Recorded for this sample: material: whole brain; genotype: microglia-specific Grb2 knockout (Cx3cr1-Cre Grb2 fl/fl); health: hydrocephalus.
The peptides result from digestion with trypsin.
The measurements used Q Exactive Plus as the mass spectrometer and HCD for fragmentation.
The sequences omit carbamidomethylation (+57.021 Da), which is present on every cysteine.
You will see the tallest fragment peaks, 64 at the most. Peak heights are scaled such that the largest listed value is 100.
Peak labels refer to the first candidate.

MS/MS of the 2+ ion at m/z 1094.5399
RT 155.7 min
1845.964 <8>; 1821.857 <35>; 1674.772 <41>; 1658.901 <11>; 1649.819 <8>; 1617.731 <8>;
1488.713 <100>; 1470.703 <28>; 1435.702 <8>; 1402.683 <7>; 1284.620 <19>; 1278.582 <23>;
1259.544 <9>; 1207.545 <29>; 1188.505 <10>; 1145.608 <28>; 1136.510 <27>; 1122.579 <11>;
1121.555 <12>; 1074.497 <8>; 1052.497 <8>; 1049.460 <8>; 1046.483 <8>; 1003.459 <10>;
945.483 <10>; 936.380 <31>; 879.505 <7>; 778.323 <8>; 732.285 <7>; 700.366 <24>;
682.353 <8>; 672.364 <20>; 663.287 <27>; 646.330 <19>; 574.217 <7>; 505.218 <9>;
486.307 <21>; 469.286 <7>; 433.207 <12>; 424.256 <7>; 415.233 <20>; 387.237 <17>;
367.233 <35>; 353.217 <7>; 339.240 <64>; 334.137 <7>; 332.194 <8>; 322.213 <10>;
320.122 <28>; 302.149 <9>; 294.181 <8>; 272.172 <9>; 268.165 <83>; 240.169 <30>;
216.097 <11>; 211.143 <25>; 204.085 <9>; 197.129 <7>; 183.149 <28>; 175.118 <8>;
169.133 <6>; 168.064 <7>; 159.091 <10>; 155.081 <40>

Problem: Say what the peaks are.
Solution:
y3 +HYW 505.218
y5 +GT 663.287
y6 +D 778.323
y8 +GT 936.380
y9 +L 1049.460
y10 +S 1136.510
y11 +A 1207.545
y12 +A 1278.582
y14 +PI 1488.713
y15 +E 1617.731
y16 +G 1674.772
y17 +F 1821.857
b2 +GP 155.081
b3 +L 268.165
b4 +V 367.233
b7 +FGE 700.366
y14-H2O 1470.703
b7-H2O 682.353
a3 240.169
a4 339.240
internal PL-CO 183.149
internal PL 211.143
internal FGE 334.137
internal PIAA 353.217
internal VFGE 433.207
W immonium 159.091

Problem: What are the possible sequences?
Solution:
  GPLVFGEPIAASLGTDGTHYW [near certain, 99%]

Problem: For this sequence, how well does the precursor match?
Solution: Using the theoretical m/z of 1094.5391, one obtains an error of +0.7 ppm.

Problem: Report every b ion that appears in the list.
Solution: b2, b3, b4 and b7.

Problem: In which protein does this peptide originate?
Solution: Dihydropyrimidinase-related protein 1 (Crmp1, P97427), residues 271 to 291.